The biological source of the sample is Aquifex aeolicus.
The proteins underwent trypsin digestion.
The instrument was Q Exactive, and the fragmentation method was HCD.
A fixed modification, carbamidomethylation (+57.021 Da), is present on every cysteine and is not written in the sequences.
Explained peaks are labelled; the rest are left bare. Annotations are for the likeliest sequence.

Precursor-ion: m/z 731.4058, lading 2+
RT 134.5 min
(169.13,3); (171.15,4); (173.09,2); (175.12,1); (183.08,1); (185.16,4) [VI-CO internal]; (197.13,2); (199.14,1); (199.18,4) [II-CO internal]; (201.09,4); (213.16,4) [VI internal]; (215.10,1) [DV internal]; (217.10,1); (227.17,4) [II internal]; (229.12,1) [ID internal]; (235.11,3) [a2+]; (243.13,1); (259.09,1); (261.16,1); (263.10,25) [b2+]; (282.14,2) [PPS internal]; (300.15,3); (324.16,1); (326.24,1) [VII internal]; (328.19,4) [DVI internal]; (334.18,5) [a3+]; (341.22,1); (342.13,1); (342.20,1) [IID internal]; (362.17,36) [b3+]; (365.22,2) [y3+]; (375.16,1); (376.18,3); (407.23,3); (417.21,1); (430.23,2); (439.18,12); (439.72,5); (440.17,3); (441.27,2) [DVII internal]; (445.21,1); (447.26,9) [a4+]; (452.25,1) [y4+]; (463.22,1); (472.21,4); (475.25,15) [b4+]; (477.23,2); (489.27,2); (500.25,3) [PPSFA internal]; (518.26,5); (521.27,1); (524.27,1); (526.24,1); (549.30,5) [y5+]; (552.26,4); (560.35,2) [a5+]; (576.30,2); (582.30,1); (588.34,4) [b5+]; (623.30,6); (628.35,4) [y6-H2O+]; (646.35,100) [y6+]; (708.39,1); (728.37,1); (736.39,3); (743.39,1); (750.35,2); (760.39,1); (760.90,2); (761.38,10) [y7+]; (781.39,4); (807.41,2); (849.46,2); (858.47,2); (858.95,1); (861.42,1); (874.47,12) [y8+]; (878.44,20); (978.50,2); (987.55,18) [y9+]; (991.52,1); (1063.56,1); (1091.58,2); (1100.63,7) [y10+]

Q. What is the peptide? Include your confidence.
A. FDVIIIDPPSFAK [confident]
Apparently also in the isolation window: EAVYLPPEDIALPPYNPYK (3+, m/z 730.38): 201.09: b2+; 300.15: b3+; 407.23: y3+; 463.22: b4+; 521.27: y4+; 576.30: b5+; 781.39: y6+; 878.44: y7+; 991.52: y8+